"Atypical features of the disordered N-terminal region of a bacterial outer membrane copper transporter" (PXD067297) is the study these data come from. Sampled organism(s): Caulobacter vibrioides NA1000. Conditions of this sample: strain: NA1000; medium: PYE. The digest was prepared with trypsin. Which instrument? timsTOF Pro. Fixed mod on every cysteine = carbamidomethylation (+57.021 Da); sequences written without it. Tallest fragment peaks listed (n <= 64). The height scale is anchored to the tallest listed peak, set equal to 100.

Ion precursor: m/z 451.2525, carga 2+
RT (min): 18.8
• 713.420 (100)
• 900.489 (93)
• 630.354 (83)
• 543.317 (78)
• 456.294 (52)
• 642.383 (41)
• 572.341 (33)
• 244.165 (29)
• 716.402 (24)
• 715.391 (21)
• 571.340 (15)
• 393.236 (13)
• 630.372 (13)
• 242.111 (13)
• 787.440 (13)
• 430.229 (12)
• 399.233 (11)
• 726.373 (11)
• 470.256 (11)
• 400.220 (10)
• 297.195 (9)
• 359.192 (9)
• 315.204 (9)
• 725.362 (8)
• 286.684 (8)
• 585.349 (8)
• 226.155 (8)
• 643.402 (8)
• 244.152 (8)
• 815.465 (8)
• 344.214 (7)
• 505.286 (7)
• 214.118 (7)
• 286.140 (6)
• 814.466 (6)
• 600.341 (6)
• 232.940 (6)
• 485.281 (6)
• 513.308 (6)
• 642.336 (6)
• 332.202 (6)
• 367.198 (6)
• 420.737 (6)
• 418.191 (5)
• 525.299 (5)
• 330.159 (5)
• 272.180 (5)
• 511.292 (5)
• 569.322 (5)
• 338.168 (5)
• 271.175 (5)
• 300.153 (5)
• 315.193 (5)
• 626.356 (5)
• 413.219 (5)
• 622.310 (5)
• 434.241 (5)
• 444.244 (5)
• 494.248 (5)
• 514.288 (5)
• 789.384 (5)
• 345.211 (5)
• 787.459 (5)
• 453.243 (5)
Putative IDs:
1. STAVLDAPK: 0.99
PTMs: none; Chemical formula: C39H68N10O14; Error: -1.3 ppm; Share of listed intensity explained: 33%; Protein match: Thymidylate synthase (thyA, Q9A6H0); Protein positions: 2-10; Organism: Caulobacter vibrioides; Order not fixed by the main ion series: P8-K9
Identified fragments:
244.17,y2
315.20,y3
430.23,y4
543.32,y5
642.38,y6
713.42,y7
814.47,y8
359.19,b4
226.16,y2-H2O
525.30,y5-H2O
242.11,b3-H2O
300.15,internal LDA